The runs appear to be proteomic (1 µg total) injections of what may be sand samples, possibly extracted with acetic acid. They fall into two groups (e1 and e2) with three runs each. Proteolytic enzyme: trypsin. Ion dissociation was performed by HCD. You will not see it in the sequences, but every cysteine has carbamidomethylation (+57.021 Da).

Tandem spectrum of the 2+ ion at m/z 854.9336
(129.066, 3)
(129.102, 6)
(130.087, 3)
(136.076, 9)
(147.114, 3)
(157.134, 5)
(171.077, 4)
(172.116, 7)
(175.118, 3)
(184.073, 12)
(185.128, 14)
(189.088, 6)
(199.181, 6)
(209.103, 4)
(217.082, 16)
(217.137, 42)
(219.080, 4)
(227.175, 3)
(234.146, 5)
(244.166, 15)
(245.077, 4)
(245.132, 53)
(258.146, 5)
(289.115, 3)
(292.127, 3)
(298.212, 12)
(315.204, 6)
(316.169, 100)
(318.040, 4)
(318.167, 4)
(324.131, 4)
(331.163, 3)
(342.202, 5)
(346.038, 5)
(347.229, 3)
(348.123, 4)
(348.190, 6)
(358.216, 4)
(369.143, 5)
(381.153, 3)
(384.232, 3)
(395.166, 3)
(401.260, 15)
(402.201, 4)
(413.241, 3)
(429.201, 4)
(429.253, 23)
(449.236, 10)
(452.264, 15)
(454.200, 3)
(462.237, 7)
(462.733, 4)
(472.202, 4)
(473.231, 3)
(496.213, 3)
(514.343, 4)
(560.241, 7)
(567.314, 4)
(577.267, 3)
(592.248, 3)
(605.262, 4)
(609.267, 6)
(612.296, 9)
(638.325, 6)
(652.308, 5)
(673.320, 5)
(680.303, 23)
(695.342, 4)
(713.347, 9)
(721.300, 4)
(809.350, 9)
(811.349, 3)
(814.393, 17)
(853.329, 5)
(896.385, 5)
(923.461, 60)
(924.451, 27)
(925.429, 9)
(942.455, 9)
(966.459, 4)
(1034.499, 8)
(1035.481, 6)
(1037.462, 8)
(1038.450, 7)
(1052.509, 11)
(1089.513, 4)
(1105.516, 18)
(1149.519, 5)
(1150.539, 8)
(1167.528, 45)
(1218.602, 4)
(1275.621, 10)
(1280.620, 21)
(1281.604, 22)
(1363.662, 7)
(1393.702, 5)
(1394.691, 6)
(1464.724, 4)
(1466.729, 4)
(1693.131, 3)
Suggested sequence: MLALIDEPSTGEHAPK 99%
Chemical formula: C74H121N19O25S; Monoisotopic mass: 1707.8502 Da; Mass error: +1.4 ppm; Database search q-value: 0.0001
Identified fragments: 316.17: b3; 923.46: y9; 245.13: b2; 1167.53: y11; 217.14: a2; 429.25: b4; 1280.62: y12; 244.17: y2; 452.26: y4; 401.26: a4; 185.13: LA internal; 298.21: LAL internal; 1052.51: y10; 1034.50: y10-H2O; 462.24: y9++; 609.27: PSTGEH internal; 129.10: y1-H2O; 638.33: y6; 199.18: LI-CO internal; 189.09: ST internal; 315.20: y3; 1035.48: y10-NH3; 1393.70: y13; 157.13: LA-CO internal; 1149.52: y11-H2O; 342.20: LID internal; 472.20: PSTGE internal; 1464.72: y14; 209.10: HA internal; 245.08: DE internal; 171.08: ST-H2O internal; 324.13: GEH internal; 147.11: y1; 227.18: LI internal; 395.17: GEHA internal; 413.24: ALID internal; 130.09: y1-NH3
Looks chimeric with: TDMSGLYQTTYTNSK, 2+, precursor 855.39. Ions: 217.08: b2; 234.15: y2; 348.12: b3; 348.19: y3; 449.24: y4; 605.26: b6; 612.30: y5; 713.35: y6; 814.39: y7; 896.39: b8; 942.46: y8; 1105.52: y9; 1218.60: y10; 1275.62: y11